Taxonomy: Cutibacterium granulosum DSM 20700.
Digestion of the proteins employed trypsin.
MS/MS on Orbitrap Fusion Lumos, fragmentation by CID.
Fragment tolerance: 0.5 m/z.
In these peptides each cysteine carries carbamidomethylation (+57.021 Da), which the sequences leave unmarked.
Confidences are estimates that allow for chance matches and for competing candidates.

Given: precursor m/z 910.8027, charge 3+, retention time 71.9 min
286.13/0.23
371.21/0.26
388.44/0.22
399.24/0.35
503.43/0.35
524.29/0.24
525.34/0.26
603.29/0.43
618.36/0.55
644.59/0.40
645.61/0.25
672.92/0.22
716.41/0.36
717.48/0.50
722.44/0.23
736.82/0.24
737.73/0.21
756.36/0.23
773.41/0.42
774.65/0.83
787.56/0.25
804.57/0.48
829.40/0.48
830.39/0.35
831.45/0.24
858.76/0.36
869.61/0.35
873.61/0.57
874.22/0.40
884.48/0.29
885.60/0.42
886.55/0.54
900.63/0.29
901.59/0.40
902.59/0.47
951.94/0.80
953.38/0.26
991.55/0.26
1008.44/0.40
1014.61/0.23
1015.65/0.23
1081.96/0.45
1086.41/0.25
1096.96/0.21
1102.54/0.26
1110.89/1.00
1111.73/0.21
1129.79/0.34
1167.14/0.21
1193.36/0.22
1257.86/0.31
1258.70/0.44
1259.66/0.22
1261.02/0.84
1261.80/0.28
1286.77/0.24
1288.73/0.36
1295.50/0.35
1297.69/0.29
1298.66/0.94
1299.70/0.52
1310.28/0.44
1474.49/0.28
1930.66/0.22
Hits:
1. IPGMLGFLANNEWGSQIQGVN[+0.9840]DLKK, 0.65
2. IPGMLGFLAN[+0.9840]NEWGSQIQGVNDLKK, 0.20
3. IPGMLGFLANN[+0.9840]EWGSQIQGVNDLKK, 0.05
Observed mass: 2729.386 Da
Fragment assignments under the best match: 371.21 a4; 388.44 y3; 399.24 b4; 503.43 y4; 618.36 y5; 644.59 y12(2+); 716.41 b7; 717.48 y6; 722.44 b13(2+); 774.65 y7; 829.40 b8; 858.76 b16(2+) or y15(2+); 884.48 y8-H2O; 900.63 b9; 902.59 y8; 951.94 y17(2+); 1008.44 y18(2+); 1014.61 b10; 1015.65 y9; 1081.96 y19(2+); 1261.02 y23(2+)